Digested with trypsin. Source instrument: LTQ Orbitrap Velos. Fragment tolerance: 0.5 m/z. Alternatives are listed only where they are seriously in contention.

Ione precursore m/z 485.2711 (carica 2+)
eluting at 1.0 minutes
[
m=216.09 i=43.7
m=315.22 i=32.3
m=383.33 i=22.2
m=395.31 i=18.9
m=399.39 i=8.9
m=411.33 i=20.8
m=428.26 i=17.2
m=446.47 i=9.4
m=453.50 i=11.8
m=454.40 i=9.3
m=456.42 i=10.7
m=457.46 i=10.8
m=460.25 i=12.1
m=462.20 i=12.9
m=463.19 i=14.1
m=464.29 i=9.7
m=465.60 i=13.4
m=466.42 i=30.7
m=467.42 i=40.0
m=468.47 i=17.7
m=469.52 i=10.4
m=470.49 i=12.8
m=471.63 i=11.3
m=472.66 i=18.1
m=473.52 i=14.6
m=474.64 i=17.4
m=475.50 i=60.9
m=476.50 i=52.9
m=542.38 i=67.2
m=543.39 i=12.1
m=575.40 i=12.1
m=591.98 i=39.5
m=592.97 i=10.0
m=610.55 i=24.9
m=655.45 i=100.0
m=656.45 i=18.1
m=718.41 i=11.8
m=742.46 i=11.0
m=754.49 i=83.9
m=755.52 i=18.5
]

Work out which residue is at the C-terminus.
Lysine, K.

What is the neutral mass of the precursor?
Subtract 1.00728 from the m/z and multiply the result by 2: 968.528 Da.

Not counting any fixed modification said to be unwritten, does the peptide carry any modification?
No, nothing to report.

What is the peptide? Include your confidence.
{"TNVLFFTK": "99%"}

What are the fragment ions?
y5 (655.45), y6 (754.49), y4 (542.38), b2 (216.09), b3 (315.22), b4-17 (411.33), y3 (395.31), y6 isotope (755.52), y5 isotope (656.45), b4 (428.26), y4 isotope (543.39), b5 (575.40)

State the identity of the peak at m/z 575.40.
mz=575.40; ion=b5; description=the first 5 residues (TNVLF), charge 1+

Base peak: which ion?
m/z 655.45 is labelled y5, which refers to the last 5 residues (LFFTK), charge 1+.